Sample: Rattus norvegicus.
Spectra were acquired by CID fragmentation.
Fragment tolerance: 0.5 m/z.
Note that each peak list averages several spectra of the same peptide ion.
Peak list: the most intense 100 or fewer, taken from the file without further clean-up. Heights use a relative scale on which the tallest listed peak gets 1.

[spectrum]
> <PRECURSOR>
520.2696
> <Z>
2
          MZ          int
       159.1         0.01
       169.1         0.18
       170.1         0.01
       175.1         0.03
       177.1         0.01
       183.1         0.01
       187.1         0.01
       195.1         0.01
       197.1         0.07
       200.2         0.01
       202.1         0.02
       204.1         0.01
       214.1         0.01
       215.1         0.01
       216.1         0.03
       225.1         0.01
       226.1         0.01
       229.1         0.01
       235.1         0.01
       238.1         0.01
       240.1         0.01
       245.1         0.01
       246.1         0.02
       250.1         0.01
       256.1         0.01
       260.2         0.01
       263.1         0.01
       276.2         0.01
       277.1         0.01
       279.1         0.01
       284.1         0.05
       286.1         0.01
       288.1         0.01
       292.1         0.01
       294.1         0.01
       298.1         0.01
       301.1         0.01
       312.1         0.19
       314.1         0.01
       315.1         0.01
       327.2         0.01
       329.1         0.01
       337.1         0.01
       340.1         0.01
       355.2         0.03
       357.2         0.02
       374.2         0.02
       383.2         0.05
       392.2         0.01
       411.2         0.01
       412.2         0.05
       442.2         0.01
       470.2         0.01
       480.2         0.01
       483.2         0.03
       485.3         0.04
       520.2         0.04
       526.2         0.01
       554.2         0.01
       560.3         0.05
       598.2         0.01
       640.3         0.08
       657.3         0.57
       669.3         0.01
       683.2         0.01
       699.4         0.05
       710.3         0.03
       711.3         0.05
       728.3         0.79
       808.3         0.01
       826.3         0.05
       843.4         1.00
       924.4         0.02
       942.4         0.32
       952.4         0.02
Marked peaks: y1 +R = 175.1, y3 +QA = 374.2, y4 +W = 560.3, y5 +P = 657.3, y6 +A = 728.3, y7 +D = 843.4, y8 +V = 942.4, b2 +PV = 197.1, b3 +D = 312.1, b4 +A = 383.2, y5-NH3 = 640.3, y6-H2O = 710.3, y6-NH3 = 711.3, y7-NH3 = 826.3, y8-H2O = 924.4, a2 = 169.1, a3 = 284.1, a4 = 355.2
Best hit: PVDAPWQAR
Estimated confidence: confident, 99%
Not ruled out: n/a
Modified residues: none
Backbone bonds with an ion: 7 of 8
Source protein: Amine oxidase [flavin-containing] A (Maoa, P21396)
Protein positions: 139-147
Order not shown by the fragments: Q7-A8